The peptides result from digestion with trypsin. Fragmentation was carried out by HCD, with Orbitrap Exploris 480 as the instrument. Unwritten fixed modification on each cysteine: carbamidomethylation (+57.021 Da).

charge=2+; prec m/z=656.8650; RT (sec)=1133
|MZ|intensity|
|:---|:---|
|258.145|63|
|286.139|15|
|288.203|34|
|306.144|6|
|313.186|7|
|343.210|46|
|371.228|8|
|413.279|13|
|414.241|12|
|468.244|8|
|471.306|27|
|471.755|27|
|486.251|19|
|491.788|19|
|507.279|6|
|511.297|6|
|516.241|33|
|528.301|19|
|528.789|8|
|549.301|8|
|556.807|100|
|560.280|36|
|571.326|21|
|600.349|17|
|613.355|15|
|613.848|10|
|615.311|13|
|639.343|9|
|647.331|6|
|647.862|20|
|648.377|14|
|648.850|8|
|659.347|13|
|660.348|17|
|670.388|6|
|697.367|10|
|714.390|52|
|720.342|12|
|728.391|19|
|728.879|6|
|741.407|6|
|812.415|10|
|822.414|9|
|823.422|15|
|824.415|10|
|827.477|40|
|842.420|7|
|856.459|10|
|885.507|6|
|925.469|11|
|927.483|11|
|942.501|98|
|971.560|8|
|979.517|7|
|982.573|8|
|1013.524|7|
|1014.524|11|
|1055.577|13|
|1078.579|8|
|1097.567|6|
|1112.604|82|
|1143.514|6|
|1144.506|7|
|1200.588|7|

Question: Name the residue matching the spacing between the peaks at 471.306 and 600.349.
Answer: Measured gap 129.043 versus residue mass 129.043: a match to glutamate (E).

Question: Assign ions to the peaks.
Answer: 343.210 (y3), 471.306 (y4), 600.349 (y5), 714.390 (y6), 827.477 (y7), 414.241 (y7++), 942.501 (y8), 471.755 (y8++), 1055.577 (y9), 528.301 (y9++), 1112.604 (y10), 556.807 (y10++), 613.355 (y11++), 258.145 (b3), 371.228 (b4), 486.251 (b5), 842.420 (b8), 697.367 (y6-NH3), 925.469 (y8-NH3), 468.244 (b5-H2O), 824.415 (b8-H2O), 647.862 (precursor-H2O++), 286.139 (int(GID))

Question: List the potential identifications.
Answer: SLGIDLNEKPAR
Confidence: high

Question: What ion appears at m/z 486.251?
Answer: The m/z 486.251 peak is b5, meaning the first 5 residues (SLGID), charge 1+.

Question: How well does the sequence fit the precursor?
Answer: Calculation gives m/z 656.8646, hence an error of +0.6 ppm.

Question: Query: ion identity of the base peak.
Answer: m/z 556.807 represents y10++, namely the last 10 residues (GIDLNEKPAR), charge 2+.

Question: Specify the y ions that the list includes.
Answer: y3, y4, y5, y6, y7, y8, y9, y10 and y11.